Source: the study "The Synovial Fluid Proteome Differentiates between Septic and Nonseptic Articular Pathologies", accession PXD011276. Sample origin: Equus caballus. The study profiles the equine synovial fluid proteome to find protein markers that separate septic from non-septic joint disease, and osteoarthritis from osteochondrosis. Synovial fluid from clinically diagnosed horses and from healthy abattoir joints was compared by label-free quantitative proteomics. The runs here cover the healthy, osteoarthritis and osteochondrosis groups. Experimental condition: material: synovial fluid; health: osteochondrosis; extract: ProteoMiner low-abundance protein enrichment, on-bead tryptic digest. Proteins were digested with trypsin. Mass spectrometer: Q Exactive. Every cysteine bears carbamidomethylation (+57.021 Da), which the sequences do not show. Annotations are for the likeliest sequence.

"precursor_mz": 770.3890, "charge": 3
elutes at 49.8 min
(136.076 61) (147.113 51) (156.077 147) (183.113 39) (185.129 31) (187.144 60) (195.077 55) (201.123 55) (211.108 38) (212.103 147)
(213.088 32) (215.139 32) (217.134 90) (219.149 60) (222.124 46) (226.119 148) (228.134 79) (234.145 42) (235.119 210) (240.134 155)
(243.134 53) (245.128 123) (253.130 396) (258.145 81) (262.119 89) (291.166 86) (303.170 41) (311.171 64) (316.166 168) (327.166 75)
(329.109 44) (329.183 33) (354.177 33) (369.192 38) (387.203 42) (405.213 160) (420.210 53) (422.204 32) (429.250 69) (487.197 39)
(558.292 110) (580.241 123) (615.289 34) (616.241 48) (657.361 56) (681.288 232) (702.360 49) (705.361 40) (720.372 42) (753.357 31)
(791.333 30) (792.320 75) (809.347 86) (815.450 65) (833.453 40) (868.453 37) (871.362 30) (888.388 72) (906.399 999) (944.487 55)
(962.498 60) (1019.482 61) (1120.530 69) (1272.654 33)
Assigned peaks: y(1) = 147.113; internal AL = 185.129; internal TL-CO = 187.144; internal TL = 215.139; internal FP-CO = 217.134; internal PQ = 226.119; internal VQ = 228.134; y(2) = 234.145; b(2)-H2O = 240.134; internal LE = 243.134; internal FP = 245.128; b(2) = 258.145; y(3) = 291.166; internal VQT-H2O = 311.171; b(5)-H2O(2+) = 316.166; internal PQT = 327.166; internal VQT = 329.183; b(3)-H2O = 387.203; b(3) = 405.213; y(4) = 420.210; internal PFAL = 429.250; internal PQTC = 487.197; internal PFALE = 558.292; y(5) = 580.241; internal PQTCE = 616.241; internal PFALEV = 657.361; y(6) = 681.288; b(6)-H2O = 702.360; b(6) = 720.372; y(7)-H2O = 791.333; y(7)-NH3 = 792.320; y(7) = 809.347; b(7)-H2O = 815.450; b(7) = 833.453; y(8)-H2O = 888.388; y(8) = 906.399; b(8)-H2O = 944.487; b(8) = 962.498; y(9) = 1019.482; y(10) = 1120.530; b(11)-H2O = 1272.654
Putative peptide: EKFPFALEVQTLPQTCEGSK
Assignment confidence: high
Close rivals: none
Modified residues: only the fixed ones | Elemental formula: C103H161N25O33S | Theoretical neutral mass: 2308.1409 Da | Precursor mass error: +1.8 ppm | Explained intensity: 70% | From protein: Alpha-2-macroglobulin (A2M, F6RI47) | Order not shown by the fragments: E1-K2, P4-A6, V9-Q10